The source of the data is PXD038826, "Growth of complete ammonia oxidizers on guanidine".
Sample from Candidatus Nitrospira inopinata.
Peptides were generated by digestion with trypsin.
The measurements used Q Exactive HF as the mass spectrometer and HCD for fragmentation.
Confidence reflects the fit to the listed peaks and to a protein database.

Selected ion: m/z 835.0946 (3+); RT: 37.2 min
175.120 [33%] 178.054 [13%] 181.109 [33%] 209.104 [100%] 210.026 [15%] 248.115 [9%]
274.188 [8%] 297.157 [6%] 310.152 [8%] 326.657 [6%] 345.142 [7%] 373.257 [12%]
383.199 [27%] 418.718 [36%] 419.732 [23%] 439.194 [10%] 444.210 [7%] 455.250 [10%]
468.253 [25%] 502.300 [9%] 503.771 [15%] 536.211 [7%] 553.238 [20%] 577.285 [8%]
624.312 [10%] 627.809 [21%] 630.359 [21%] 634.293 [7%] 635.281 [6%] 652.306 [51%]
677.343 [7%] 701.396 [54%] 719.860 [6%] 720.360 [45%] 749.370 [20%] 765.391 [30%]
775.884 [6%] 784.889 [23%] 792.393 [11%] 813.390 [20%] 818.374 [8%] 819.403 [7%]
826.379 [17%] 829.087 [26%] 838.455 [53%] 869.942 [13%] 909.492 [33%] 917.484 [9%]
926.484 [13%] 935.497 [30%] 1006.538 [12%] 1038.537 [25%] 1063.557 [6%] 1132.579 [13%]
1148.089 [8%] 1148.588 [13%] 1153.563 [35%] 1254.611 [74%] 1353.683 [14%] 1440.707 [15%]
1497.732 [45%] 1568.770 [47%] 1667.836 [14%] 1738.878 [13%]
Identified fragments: {"y(1) +R": 175.12, "y(2) +V": 274.19, "y(3) +V": 373.26, "y(4) +E": 502.30, "y(5) +Q": 630.36, "y(6) +A": 701.40, "y(7) +H": 838.46, "y(7)^2": 419.73, "y(8) +A": 909.49, "y(8)^2": 455.25, "y(9) +E": 1038.54, "y(10) +D": 1153.56, "y(10)^2": 577.29, "y(11) +T": 1254.61, "y(11)^2": 627.81, "y(12) +V": 1353.68, "y(12)^2": 677.34, "y(13) +S": 1440.71, "y(14) +G": 1497.73, "y(14)^2": 749.37, "y(15) +A": 1568.77, "y(15)^2": 784.89, "y(16) +V": 1667.84, "y(17) +A": 1738.88, "y(17)^2": 869.94, "y(18)^2 +L": 926.48, "y(22)^2": 1148.09, "b(2) +HA": 209.10, "b(3) +T": 310.15, "b(4) +E": 439.19, "b(5) +N": 553.24, "b(6) +V": 652.31, "b(6)^2": 326.66, "b(7) +L": 765.39, "b(7)^2": 383.20, "b(8)^2 +A": 418.72, "b(9) +V": 935.50, "b(9)^2": 468.25, "b(10) +A": 1006.54, "b(10)^2": 503.77, "b(11) +G": 1063.56, "y(15)-H2O^2": 775.88, "b(5)-NH3": 536.21, "b(6)-H2O": 634.29, "b(6)-NH3": 635.28, "b(8)-NH3": 819.40, "b(9)-H2O": 917.48, "b(12)-H2O": 1132.58, "a(2)": 181.11, "a(6)": 624.31, "p-H2O^3": 829.09, "internal TEN": 345.14, "internal TENV": 444.21, "y(22)^2 isotope": 1148.59}
Best candidate: HATENVLAVAGSVTDEAHAQEVVR
Match probability: 99%
PTMs: none | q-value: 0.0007 | From protein: 2-(R)-hydroxypropyl-CoM dehydrogenase (xecD, A0A0S4KPC8)